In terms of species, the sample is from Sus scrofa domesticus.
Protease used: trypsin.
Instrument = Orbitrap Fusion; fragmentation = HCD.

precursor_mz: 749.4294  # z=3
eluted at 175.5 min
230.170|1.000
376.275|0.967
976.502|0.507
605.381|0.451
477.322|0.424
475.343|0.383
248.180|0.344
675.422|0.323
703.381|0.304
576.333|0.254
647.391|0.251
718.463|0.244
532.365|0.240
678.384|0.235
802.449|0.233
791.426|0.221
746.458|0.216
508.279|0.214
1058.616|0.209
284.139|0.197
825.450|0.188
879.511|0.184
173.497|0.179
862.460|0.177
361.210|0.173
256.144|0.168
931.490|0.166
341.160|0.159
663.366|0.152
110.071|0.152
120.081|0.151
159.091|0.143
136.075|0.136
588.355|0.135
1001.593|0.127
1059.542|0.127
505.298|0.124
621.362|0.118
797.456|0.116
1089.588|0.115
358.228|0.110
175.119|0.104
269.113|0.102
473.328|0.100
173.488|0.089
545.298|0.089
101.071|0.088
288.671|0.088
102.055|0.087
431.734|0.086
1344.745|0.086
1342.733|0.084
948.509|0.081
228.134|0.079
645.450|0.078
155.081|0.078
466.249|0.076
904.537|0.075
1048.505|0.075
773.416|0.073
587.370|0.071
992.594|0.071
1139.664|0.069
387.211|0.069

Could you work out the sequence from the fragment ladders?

Since the precursor at m/z 749.4294 has charge 3+, its neutral mass is 2245.266 Da.

y ions, from the C-terminus, starting at water plus a proton (19.018):
y1 376.275: +357.257 = K(+229.16)
y2 477.322: +101.047 = T
y3 605.381: +128.059 = Q
y4 718.463: +113.082 = L/I
y5 904.537: +186.074 = W
y6 1001.593: +97.056 = P
y7 1058.616: +57.023 = G
Taking the last y ion from MH+ leaves 1187.66 = an unassigned stretch

From the N-terminus, the b series, with one proton (1.007) as its origin:
b1 358.228: +357.221 = Q with the terminal +229.16
b2 505.298: +147.070 = F
b3 576.333: +71.035 = A
b4 663.366: +87.033 = S
b5 791.426: +128.060 = Q
b6 862.460: +71.034 = A
b7 976.502: +114.042 = N
b8 1089.588: +113.086 = L/I
b 1342.733: +253.145 = a gap (could be P + R, in either order)

Given the precursor mass, the b ion at 1089.588 and the y ion at 1058.616 break bonds that are 99.08 apart: V

The assignment is (+229.16)-QFASQANIVGPWIQTK(+229.16), and calculation gives its mass as 2245.262 Da. Caveat: nothing in these steps tells L from I.

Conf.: firm, 99%
Labelled peaks:
mz,ion
101.071,imm. Q
120.081,imm. F
155.081,int(GP)
159.091,imm. W
228.134,int(NI)
230.170,intact tag
256.144,int(PW-CO)
284.139,int(PW)
341.160,int(GPW)
358.228,b1
376.275,y1
477.322,y2
505.298,b2
576.333,b3
587.370,y3-H2O
588.355,y3-NH3
605.381,y3
663.366,b4
718.463,y4
773.416,b5-H2O
791.426,b5
862.460,b6
904.537,y5
948.509,a7
976.502,b7
1001.593,y6
1058.616,y7
1089.588,b8
1139.664,y8-H2O
1342.733,b11